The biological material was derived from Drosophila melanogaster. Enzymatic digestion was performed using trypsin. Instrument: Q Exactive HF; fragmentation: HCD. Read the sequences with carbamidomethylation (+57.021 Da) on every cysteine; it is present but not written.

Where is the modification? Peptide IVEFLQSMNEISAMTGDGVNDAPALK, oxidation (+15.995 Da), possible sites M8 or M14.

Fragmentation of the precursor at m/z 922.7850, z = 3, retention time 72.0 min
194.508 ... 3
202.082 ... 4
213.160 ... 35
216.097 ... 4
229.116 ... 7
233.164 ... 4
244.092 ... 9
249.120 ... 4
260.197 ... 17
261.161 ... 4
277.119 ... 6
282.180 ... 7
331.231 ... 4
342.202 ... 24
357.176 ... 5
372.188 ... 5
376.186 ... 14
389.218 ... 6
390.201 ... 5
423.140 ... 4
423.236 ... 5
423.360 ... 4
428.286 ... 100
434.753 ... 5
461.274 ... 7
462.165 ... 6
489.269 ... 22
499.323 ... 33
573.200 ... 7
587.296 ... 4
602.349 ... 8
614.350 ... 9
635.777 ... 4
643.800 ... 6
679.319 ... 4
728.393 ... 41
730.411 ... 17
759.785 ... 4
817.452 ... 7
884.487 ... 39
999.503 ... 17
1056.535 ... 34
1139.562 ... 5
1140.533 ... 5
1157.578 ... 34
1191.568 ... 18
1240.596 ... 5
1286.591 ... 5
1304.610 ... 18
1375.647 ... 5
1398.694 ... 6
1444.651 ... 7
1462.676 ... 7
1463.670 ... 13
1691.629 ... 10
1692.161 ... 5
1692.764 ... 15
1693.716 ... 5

The location is M14: IVEFLQSMNEISAM[Oxidation]TGDGVNDAPALK. b10 at 1191.568, y13 at 1304.610 and y15 at 1462.676: consistent with M14, not with M8.

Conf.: 0.99
Explained peaks: 213.160 -> b2, 216.097 -> int. QS, 229.116 -> int. VE, 233.164 -> int. FL-CO, 244.092 -> int. NE, 260.197 -> y2, 261.161 -> int. FL, 277.119 -> int. EF, 282.180 -> int. PAL, 331.231 -> y3, 342.202 -> b3, 357.176 -> int. NEI, 372.188 -> int. EFL-H2O, 376.186 -> int. VEF, 389.218 -> int. FLQ, 390.201 -> int. EFL, 428.286 -> y4, 461.274 -> a4, 462.165 -> int. SMNE, 489.269 -> b4, 499.323 -> y5, 602.349 -> b5, 614.350 -> y6, 643.800 -> y13-H2O^2+, 679.319 -> y14-H2O^2+, 728.393 -> y7, 730.411 -> b6, 817.452 -> b7, 884.487 -> y9, 999.503 -> y10, 1056.535 -> y11, 1139.562 -> y12-H2O, 1157.578 -> y12, 1191.568 -> b10, 1286.591 -> y13-H2O, 1304.610 -> y13, 1375.647 -> y14, 1462.676 -> y15